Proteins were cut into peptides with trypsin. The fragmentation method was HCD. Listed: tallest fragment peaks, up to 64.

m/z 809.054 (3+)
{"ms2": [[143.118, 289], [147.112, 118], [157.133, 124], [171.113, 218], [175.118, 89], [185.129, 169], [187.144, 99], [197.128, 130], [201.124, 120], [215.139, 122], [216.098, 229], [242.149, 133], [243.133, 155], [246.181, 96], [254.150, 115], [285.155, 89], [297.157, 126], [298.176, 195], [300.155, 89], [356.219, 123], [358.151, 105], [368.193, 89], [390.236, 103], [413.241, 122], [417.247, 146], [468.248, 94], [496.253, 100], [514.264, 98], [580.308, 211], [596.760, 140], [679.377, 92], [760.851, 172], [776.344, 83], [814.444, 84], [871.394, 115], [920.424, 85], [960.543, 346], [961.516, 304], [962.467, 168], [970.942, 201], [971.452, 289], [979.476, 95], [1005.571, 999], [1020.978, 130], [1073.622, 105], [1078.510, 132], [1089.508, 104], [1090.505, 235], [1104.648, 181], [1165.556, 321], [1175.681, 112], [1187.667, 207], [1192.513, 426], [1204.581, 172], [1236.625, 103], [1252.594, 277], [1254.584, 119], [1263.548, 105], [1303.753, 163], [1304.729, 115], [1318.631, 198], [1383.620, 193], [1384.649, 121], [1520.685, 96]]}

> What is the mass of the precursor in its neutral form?
2424.140 Da; that is (m/z − 1.00728) times 3.

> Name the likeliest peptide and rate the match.
- GLTNVTVGYHMSPEMEVYGNVK (prob. 0.99)

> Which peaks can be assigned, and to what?
mz,ion
143.118,a2
147.112,y1
171.113,b2
246.181,y2
254.150,b3-H2O
358.151,internal GYH
368.193,b4-H2O
417.247,y4
468.248,b5-NH3
580.308,y5
679.377,y6
760.851,y13 2+
920.424,y16 2+
970.942,y17 2+
971.452,y17 2+ 13C
1090.505,b20 2+
1165.556,y10
1252.594,y11
1383.620,y12
1520.685,y13

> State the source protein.
Major outer membrane protein (Bd0427, Q6MQN4, Bdellovibrio bacteriovorus), residues 191 to 212.

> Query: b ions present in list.
b2 and b20.

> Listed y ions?
y1, y2, y4, y5, y6, y10, y11, y12, y13, y16 and y17.

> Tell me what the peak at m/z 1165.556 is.
m/z 1165.556 is due to y10, that is, the last 10 residues (PEMEVYGNVK), charge 1+.